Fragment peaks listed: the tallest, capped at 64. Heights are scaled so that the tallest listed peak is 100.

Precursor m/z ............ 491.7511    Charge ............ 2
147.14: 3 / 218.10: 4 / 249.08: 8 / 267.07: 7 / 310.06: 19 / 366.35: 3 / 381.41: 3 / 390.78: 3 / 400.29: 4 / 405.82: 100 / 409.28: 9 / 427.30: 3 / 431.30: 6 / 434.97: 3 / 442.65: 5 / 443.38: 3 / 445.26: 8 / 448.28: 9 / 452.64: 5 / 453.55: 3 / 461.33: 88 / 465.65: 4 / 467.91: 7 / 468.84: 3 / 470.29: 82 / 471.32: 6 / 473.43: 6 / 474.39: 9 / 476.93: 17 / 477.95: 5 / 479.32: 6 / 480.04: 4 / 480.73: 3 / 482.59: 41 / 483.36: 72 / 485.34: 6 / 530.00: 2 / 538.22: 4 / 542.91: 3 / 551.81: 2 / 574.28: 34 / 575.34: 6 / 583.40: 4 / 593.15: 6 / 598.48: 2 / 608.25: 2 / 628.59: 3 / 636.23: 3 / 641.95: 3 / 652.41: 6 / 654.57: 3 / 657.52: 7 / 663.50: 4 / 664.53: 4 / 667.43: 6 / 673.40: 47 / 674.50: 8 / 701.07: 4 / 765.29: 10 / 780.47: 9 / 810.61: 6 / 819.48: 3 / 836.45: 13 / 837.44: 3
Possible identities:
  (+43.01)-EHVENLAK (prob. 0.80)
  another sequence or form (prob. 0.20)
Neutral mass: 981.488 Da
Labelled peaks: [(147.14, "y1"), (218.10, "y2"), (445.26, "y4"), (574.28, "y5"), (673.40, "y6"), (405.82, "y7²⁺"), (310.06, "b2"), (409.28, "b3"), (538.22, "b4"), (652.41, "b5"), (765.29, "b6"), (836.45, "b7"), (482.59, "precursor-H2O²⁺"), (575.34, "y5 M+1"), (674.50, "y6 M+1"), (837.44, "b7 M+1")]

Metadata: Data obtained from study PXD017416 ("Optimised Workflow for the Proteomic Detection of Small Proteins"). The sample analysed here came from Bacillus subtilis subsp. subtilis str. 168. Sample details: strain: 168 trp+; material: cells; extract: Lys-C digest; method: LTQ Orbitrap Elite, CID. Fragmentation technique: CID. The fragment scans are low resolution (about ±0.5 m/z).